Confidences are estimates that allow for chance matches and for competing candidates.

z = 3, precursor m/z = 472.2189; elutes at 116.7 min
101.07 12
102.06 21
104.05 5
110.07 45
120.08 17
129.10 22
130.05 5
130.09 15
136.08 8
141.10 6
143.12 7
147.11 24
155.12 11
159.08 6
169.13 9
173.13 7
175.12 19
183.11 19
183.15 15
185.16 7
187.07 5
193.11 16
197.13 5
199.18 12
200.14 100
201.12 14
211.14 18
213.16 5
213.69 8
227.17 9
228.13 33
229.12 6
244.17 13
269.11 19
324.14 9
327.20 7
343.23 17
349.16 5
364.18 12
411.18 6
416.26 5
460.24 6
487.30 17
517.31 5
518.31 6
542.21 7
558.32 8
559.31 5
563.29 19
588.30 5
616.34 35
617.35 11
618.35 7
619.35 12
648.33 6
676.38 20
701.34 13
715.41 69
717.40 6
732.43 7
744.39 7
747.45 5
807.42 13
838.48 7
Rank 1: HWSMEGESQPVK
Confidence in the match: probable, 90%
PTMs: none
Molecular formula: C61H91N17O20S
Bonds covered: 7 of 11
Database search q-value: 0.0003
Neutral mass: 1413.635 Da
Termini: one end was not made by the enzyme
Peaks accounted for: 110.07 [H immonium] | 147.11 [y1+] | 129.10 [y1-H2O+] | 102.06 [E immonium] | 343.23 [y3+] | 130.09 [y1-NH3+] | 364.18 [y7-NH3++] | 101.07 [Q immonium] | 324.14 [b2+] | 558.32 [y5+] | 744.39 [y7+] | 542.21 [b4+] | 411.18 [b3+] | 104.05 [M immonium]

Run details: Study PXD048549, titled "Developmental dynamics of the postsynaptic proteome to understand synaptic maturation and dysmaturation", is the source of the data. The study covers Callithrix jacchus and Mus musculus. The protein sample was treated with trypsin for digestion. Setup: Q Exactive HF-X, HCD.